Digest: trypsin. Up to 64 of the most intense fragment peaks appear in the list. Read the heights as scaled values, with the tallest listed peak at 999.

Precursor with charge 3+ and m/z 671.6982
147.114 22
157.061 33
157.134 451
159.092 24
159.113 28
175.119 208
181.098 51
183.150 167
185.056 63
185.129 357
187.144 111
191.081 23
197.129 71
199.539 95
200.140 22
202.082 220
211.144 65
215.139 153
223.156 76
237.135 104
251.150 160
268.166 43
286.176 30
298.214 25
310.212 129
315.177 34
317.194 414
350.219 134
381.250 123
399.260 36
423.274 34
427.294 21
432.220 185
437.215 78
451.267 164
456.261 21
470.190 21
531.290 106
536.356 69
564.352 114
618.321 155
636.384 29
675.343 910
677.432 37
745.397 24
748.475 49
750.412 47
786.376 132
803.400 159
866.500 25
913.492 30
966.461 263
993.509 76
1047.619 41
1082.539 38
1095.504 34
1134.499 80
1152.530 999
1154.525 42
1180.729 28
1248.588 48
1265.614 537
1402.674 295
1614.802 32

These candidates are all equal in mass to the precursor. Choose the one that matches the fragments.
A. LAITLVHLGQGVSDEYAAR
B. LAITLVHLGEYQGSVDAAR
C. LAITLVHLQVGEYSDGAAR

The peptide is LAITLVHLGEYQGSVDAAR (B). Matched b and y ions: 11 for A, 17 for B and 10 for C.

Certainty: near certain
Explained peaks:
157.13	a2
175.12	y1
185.13	b2
187.14	IT-28 internal
197.13	IT-18 internal
215.14	IT internal
223.16	HL-28 internal
237.14	VH internal
251.15	HL internal
268.17	AIT-18 internal
286.18	AIT internal
298.21	b3
317.19	y3
350.22	LVH internal
381.25	b4-18
399.26	b4
427.29	ITLV internal
432.22	y4
437.22	HLGE internal
451.27	TLVH internal
531.29	y5
618.32	y6
675.34	y7
748.48	b7
786.38	y8-17
803.40	y8
966.46	y9
1047.62	b10
1095.50	y10
1152.53	y11
1248.59	y12-17
1265.61	y12
1402.67	y13